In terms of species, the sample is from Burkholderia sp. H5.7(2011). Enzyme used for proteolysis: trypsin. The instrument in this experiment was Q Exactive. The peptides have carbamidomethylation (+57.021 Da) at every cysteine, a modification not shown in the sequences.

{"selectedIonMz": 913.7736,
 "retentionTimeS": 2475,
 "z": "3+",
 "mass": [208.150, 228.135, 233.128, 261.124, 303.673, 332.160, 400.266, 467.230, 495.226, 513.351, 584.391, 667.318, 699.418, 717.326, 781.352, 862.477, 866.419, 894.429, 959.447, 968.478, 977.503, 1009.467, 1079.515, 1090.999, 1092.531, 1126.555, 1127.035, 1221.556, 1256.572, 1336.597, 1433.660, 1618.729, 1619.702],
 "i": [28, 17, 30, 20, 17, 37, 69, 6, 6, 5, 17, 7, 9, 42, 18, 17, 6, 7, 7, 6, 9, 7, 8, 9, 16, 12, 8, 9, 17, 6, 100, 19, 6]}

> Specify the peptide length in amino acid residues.
It has 25 residues.

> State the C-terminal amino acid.
Arginine (R).

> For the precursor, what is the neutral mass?
Subtract 1.00728 from the m/z and multiply the result by 3: 2738.299 Da.

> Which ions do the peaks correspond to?
b3 at 228.135 | int(PY-CO) at 233.128 | int(PY) at 261.124 | int(PYA) at 332.160 | y3 at 400.266 | int(PYAY) at 495.226 | y4 at 513.351 | y5 at 584.391 | y6 at 699.418 | y12++ at 717.326 | y13++ at 781.352 | y7 at 862.477 | y15++ at 866.419 | b9 at 894.429 | y8 at 977.503 | y18++ at 1009.467 | y19++ at 1090.999 | y9 at 1092.531 | y10 at 1221.556 | y22++ at 1256.572 | y11 at 1336.597 | y12 at 1433.660 | y14 at 1618.729

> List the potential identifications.
GAVPYAYTANLGQPDEDDYDAIPKR
Conf.: 99%

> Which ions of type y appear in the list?
y3, y4, y5, y6, y7, y8, y9, y10, y11, y12, y13, y14, y15, y18, y19 and y22.

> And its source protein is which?
Argininosuccinate synthase (argG, A0AA88Z341, Burkholderia cepacia), residues 35 to 59.

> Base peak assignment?
m/z 1433.660, ion y12, the last 12 residues (PDEDDYDAIPKR), charge 1+.

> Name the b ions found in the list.
b3 and b9.